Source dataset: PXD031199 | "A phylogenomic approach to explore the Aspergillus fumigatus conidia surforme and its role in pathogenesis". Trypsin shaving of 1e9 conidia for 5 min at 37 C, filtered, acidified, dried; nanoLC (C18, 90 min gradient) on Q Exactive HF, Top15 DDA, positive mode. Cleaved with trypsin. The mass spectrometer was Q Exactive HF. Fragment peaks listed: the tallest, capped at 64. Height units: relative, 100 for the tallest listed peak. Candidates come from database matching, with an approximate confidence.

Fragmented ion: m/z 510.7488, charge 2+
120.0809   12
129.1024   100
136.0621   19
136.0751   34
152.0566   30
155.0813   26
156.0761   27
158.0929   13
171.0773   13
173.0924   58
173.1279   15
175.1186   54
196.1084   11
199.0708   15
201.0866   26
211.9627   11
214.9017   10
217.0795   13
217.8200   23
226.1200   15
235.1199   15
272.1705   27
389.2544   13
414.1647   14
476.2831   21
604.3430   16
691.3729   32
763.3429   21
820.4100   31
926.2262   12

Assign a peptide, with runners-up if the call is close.
1) AEESGASITR (confidence 0.90)

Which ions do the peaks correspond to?
y1-17 (158.0929), a2 (173.0924), y1 (175.1186), b2 (201.0866), y3 (389.2544), y4 (476.2831), y6 (604.3430), y7 (691.3729), y8 (820.4100)